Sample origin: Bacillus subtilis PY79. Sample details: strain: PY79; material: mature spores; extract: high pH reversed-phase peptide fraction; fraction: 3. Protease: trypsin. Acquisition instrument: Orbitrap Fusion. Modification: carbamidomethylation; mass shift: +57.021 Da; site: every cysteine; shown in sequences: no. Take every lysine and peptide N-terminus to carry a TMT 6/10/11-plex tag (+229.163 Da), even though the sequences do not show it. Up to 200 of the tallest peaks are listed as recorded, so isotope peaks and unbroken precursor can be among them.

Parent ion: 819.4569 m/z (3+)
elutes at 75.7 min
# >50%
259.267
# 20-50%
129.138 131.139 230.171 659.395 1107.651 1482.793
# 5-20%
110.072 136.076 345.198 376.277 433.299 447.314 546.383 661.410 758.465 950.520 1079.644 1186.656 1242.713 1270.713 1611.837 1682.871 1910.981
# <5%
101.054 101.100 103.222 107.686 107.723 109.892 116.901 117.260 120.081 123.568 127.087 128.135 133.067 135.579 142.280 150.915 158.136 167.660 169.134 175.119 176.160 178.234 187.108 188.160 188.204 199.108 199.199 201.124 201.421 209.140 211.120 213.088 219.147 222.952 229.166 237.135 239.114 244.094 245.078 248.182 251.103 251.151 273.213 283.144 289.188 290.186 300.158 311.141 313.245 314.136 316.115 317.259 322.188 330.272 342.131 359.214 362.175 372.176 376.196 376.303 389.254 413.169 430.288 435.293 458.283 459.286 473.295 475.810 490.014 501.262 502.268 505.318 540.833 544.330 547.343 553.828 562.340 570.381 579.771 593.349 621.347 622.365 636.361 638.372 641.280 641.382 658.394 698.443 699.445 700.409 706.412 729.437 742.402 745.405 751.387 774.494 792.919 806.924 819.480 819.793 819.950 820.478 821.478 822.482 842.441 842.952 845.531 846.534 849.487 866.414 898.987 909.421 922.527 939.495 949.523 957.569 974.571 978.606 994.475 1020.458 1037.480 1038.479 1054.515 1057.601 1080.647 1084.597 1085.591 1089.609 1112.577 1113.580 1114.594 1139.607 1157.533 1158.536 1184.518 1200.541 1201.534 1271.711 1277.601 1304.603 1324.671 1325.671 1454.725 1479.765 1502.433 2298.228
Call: DLYKEYPDEAIDVAK
Reliability: 99%
Competing matches: none
PTMs: only the fixed ones
Chemical formula: C104[13C]12H181N20[15N]3O34
Share of listed intensity explained: 47%
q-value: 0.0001
Protein match: General stress protein 14 (ywrO, P80871)
Position in protein: 35-49
Organism: Bacillus subtilis
Observed mass: 2455.349 Da
Order taken from the database: none
Explained peaks:
y1: 376.277
y2: 447.314
y3: 546.383
y4: 661.410
y5: 774.494
y6: 845.531
y7: 974.571
y8: 1089.609
y9: 1186.656
b1: 345.198
b2: 458.283
b3: 621.347
b4: 978.606
b5: 1107.651
b6: 1270.713
b8: 1482.793
b9: 1611.837
b10: 1682.871
b12: 1910.981
a2: 430.288
a3: 593.349
a6: 1242.713
internal AID: 300.158
internal DEA: 316.115
internal PDE: 342.131
internal PDEA: 413.169
internal PDEAID: 641.280
imm. Y: 136.076
tag ion: 230.171
tag reporter: 128.135
tag reporter: 129.138
tag reporter: 131.139
b2 iso1: 459.286
y6 iso1: 846.534
b6 iso1: 1271.711